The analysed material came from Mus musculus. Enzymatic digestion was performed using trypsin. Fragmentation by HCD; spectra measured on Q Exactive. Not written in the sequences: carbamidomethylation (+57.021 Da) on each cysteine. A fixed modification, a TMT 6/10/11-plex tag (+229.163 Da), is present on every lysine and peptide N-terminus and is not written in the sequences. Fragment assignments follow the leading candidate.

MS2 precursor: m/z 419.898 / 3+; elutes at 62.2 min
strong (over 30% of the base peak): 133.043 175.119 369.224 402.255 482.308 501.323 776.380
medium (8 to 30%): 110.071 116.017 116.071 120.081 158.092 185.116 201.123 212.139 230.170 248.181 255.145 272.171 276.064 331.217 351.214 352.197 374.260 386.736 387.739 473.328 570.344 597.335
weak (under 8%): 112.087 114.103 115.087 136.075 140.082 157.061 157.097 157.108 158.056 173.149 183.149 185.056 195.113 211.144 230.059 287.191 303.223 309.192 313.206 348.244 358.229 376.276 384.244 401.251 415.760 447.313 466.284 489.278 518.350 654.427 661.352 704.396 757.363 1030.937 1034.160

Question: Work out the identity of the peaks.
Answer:
| m/z | ion |
|---|---|
| 175.119 | y1 |
| 272.171 | y2 |
| 369.224 | y3 |
| 185.116 | y3^2 |
| 482.308 | y4 |
| 597.335 | y5 |
| 757.363 | y6 |
| 331.217 | b1 |
| 402.255 | b2 |
| 501.323 | b3 |
| 661.352 | b4 |
| 776.380 | b5 |
| 157.108 | y1-H2O |
| 158.092 | y1-NH3 |
| 255.145 | y2-NH3 |
| 351.214 | y3-H2O |
| 352.197 | y3-NH3 |
| 384.244 | b2-H2O |
| 303.223 | a1 |
| 374.260 | a2 |
| 473.328 | a3 |
| 183.149 | internal IP-CO |
| 195.113 | internal PP |
| 211.144 | internal IP |
| 276.064 | internal CD |
| 112.087 | imm R-NH3 |
| 133.043 | imm C(cam) |
| 230.170 | whole tag |

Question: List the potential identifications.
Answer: TAVCDIPPR
ID confidence: 99%

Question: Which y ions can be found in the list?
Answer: y1, y2, y3, y4, y5 and y6.

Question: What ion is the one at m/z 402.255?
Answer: Assignment for m/z 402.255: b2, i.e. the first 2 residues (TA), charge 1+.

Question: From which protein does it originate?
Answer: Tubulin beta-4A chain (Tubb4a, Q9D6F9), residues 351 to 359 (shared; other genes: 4).